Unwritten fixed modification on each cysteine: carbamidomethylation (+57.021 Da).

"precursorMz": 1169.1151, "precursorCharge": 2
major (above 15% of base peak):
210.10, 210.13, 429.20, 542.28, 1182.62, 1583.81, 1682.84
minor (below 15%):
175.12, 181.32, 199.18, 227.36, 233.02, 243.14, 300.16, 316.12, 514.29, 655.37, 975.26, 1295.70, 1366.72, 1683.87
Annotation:
175.12: y1
199.18: a2
300.16: internal-DAI
429.20: internal-IEDA
514.29: a5
542.28: b5
655.37: b6
1182.62: y11
1295.70: y12
1583.81: y15
1682.84: y16
Proposed peptide: LIEDAIVGCAIPEAQQGLNVAR
Match confidence: 0.90
Next best: none
Modifications: only the fixed ones
Formula: C100H169N29O33S
Precursor mass error: -0.1 ppm
Backbone bonds with an ion: 6 of 21

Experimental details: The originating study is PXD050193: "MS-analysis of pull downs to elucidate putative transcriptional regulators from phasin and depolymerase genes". Sample organism: Cupriavidus necator H16. Sample conditions: strain: Re2058/pCB113 (derived from H16); material: promoter pull-down eluate from crude protein extract; medium: mineral salts medium with canola oil and urea; treatment: promoter DNA pull-down. Peptides were produced with trypsin as the protease. The spectra were recorded on Q Exactive HF. Processing: isotope clusters collapsed and converted to charge 1; other peaks left as measured.